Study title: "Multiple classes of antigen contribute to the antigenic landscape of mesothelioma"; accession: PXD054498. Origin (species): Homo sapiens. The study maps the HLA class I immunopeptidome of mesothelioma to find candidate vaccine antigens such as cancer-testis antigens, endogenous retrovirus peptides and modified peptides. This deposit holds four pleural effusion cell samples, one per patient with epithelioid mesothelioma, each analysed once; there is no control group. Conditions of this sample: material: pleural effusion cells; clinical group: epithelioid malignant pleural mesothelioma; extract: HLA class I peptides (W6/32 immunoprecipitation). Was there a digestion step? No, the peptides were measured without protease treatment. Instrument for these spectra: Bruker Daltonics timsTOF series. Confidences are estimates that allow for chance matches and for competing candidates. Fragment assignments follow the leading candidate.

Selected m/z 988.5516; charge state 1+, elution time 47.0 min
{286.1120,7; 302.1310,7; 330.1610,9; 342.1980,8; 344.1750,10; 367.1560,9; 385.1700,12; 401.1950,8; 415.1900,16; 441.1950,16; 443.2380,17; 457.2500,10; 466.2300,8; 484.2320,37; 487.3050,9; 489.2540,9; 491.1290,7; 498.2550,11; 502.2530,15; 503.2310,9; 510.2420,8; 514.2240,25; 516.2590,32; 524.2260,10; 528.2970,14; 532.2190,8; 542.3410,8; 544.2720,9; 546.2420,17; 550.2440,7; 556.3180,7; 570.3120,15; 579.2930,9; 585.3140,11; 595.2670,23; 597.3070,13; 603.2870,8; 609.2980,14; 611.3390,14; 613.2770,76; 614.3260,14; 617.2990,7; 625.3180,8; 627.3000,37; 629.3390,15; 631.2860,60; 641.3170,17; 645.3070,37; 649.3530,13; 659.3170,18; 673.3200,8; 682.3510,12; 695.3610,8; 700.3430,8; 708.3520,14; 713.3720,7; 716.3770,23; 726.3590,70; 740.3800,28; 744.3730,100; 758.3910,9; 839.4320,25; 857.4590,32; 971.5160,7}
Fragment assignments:
- y4, 487.3050
- b3 +VET, 330.1610
- b4 +A, 401.1950
- b5 +T, 502.2530
- b6 +E, 631.2860
- b7 +L, 744.3730
- b8 +L, 857.4590
- b5-18, 484.2320
- b6-18, 613.2770
- b7-18, 726.3590
- b8-18, 839.4320
- a6, 603.2870
- a7, 716.3770
- precursor-17, 971.5160
- int(ETA), 302.1310
- int(TEL), 344.1750
First choice: VETATELLL
Conf.: likely, 70%
Lower-ranked matches: ELTASELLL [long shot, 30%]
The evidence is split between these peptides.
Measured neutral mass: 987.544 Da